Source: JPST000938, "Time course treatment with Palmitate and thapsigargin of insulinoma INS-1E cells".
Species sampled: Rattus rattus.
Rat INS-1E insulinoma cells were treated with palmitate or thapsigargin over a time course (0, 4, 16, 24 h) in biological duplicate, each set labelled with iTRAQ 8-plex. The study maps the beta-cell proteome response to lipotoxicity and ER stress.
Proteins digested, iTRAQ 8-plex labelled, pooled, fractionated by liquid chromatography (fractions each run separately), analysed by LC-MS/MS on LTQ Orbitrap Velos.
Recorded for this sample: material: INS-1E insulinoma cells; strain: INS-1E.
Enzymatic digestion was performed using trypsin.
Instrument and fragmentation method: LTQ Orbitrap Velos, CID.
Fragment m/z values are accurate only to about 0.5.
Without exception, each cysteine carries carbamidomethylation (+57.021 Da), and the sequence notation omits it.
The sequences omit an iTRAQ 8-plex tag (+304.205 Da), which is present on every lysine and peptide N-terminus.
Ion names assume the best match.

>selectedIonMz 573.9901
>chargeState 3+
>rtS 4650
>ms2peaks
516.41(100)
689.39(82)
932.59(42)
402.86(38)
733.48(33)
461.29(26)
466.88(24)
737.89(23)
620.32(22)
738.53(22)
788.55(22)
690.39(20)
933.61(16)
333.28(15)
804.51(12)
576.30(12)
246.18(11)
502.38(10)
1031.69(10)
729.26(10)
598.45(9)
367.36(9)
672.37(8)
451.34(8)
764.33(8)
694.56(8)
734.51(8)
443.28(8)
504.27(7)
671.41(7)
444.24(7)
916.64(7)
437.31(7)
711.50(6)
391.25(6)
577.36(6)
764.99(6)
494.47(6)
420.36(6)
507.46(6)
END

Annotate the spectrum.
916.64 y8, 516.41 y9^2 +D, 461.29 b1 +R, 576.30 b2 +D, 689.39 b3 +L, 804.51 b4 +D, 402.86 b4^2, 451.34 b5^2 +P, 507.46 y9-H2O^2, 671.41 b3-H2O, 672.37 b3-NH3, 764.33 b11-H2O^2, 690.39 b3 isotope

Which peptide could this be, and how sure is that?
RDLDPNAGRFVR
Probability: 0.90

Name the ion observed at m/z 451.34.
m/z 451.34 represents b5^2, namely the first 5 residues (RDLDP), charge 2+.

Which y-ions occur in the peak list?
y8 and y9.

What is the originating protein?
Protein unc-119 homolog A (Unc119, Q62885, Rattus norvegicus), residues 119 to 130.

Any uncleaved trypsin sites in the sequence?
Yes: after R1 and R9 (2 in all).